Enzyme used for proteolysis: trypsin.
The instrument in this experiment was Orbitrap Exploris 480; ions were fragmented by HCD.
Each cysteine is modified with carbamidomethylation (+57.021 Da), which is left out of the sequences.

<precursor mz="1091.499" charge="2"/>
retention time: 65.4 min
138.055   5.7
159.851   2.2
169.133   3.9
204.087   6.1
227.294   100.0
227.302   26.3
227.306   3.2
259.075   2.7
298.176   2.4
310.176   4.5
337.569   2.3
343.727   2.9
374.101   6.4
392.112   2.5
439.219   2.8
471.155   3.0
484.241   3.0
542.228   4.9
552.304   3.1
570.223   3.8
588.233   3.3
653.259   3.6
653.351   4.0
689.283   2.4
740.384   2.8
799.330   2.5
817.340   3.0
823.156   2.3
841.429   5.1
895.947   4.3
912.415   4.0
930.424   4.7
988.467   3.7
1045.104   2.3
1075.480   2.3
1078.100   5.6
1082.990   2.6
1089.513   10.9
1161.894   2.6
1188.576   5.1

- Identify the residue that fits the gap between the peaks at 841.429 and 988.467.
  The residue mass of methionine (M) with oxidation is 147.035, which matches the gap of 147.038.

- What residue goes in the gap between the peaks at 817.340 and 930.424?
  Observed difference: 113.084. Matching residue: leucine or isoleucine (L/I). Residue mass: 113.084.

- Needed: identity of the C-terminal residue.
  K, that is, lysine.

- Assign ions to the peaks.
  - 259.075: b2-18
- 298.176: internal PVT
- 310.176: y2
- 374.101: b3-18
- 392.112: b3
- 439.219: y3
- 471.155: b4-18
- 552.304: y4
- 570.223: b5-18
- 588.233: b5
- 653.351: y5
- 689.283: b6
- 740.384: y6
- 799.330: b7-18
- 817.340: b7
- 841.429: y7
- 895.947: y15^2
- 912.415: b8-18
- 930.424: b8
- 988.467: y8
- 1075.480: b9-18
- 1082.990: prec-17^2
- 1089.513: y9
- 1188.576: y10-64

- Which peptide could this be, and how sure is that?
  {"EM(+15.99)DPVTQLYTM(+15.99)TSTLEYK": "99%"}

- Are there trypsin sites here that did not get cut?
  No, none.

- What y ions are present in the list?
  y2, y3, y4, y5, y6, y7, y8, y9 and y15.